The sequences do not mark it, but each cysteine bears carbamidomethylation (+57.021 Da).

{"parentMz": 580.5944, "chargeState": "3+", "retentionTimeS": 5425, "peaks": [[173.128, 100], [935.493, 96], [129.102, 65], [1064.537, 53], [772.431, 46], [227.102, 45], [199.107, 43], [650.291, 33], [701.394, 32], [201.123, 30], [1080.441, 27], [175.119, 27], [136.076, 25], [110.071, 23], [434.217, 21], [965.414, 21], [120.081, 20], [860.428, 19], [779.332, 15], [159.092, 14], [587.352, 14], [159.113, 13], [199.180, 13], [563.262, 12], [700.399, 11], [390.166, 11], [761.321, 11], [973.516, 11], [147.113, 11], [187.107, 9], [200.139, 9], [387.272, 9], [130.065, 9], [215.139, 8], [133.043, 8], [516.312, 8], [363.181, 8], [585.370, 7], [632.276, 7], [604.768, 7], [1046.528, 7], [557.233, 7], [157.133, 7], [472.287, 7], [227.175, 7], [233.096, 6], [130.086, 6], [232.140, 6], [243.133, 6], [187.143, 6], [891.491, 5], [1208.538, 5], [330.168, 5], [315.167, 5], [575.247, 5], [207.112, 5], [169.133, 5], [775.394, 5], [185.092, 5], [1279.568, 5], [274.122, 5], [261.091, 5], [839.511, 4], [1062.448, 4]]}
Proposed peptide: SLEMAKDWESEAMGR - 0.99
Molecular formula: C72H114N20O26S2
Monoisotopic mass: 1738.7655 Da
Precursor mass error: -2.3 ppm
Matched intensity: 34%
Organism: Mus musculus
Residues the ladder does not order: S1-L2
Marked peaks:
m/z 159.092: immonium W
m/z 173.128: a2
m/z 175.119: y1
m/z 201.123: b2
m/z 232.140: y2
m/z 315.167: internal-AKD
m/z 330.168: b3
m/z 363.181: y3
m/z 390.166: y7²⁺
m/z 434.217: y4
m/z 563.262: y5
m/z 604.768: y10²⁺
m/z 632.276: y6-H2O
m/z 650.291: y6
m/z 761.321: y7-H2O
m/z 779.332: y7
m/z 965.414: y8
m/z 1080.441: y9
m/z 1208.538: y10
m/z 1279.568: y11

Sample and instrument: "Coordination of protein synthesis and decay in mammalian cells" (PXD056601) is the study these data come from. Species of origin: Mus musculus. Proteins were proteolysed with trypsin. Fragment spectra were generated by HCD and measured on Orbitrap Exploris 480.